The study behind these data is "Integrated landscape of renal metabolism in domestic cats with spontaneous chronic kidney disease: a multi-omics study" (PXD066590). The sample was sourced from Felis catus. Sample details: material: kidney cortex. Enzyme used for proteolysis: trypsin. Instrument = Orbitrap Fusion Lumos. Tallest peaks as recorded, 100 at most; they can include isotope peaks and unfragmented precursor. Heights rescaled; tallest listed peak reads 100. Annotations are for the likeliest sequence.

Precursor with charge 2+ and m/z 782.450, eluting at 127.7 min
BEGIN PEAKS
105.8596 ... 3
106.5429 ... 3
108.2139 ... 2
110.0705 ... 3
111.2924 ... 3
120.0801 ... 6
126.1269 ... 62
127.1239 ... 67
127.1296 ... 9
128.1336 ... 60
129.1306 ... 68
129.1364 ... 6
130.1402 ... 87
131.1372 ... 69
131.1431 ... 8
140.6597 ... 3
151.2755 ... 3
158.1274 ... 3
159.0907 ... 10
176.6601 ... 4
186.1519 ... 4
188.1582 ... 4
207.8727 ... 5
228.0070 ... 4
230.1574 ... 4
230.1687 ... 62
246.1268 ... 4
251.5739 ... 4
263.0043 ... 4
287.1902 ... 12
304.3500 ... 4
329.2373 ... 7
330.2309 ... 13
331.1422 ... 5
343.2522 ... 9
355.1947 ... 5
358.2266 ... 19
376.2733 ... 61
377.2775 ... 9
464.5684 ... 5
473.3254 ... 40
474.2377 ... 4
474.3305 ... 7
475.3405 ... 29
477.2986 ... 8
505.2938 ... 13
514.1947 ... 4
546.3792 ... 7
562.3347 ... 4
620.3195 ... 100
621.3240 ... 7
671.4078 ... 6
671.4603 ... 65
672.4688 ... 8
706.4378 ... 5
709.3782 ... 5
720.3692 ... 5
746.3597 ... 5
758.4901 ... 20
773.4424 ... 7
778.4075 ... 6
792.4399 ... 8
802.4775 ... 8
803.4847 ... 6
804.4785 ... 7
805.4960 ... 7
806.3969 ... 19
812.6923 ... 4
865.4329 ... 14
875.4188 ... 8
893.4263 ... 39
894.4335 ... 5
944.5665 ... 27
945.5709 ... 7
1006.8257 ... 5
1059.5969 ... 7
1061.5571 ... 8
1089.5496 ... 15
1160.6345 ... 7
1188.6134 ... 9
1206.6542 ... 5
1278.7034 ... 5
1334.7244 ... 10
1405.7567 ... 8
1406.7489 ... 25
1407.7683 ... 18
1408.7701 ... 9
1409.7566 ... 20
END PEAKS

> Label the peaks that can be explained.
376.2733 y1
475.3405 y2
671.4603 y4
758.4901 y5
944.5665 y6
1059.5969 y7
1206.6542 y8
287.1902 b1
358.2266 b2
505.2938 b3
620.3195 b4
806.3969 b5
893.4263 b6
1089.5496 b8
1188.6134 b9
875.4188 b6-H2O
330.2309 a2
477.2986 a3
778.4075 a5
865.4329 a6
1061.5571 a8
773.4424 p-H2O++
120.0801 imm(F)
159.0907 imm(W)
230.1687 cleaved tag
126.1269 tag reporter
127.1239 tag reporter
127.1296 tag reporter
128.1336 tag reporter
129.1306 tag reporter
129.1364 tag reporter
130.1402 tag reporter
131.1372 tag reporter
131.1431 tag reporter
377.2775 y1 isotope
621.3240 b4 isotope
672.4688 y4 isotope
894.4335 b6 isotope
945.5709 y6 isotope

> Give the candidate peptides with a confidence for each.
* (+229.16)-GAFDWSPVVK(+229.16) [0.99]

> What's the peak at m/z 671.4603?
The signal at m/z 671.4603 is annotated y4: the last 4 residues (PVVK), charge 1+.

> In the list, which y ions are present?
y1, y2, y4, y5, y6, y7 and y8.

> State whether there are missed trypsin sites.
None were missed.

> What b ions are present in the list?
b1, b2, b3, b4, b5, b6, b8 and b9.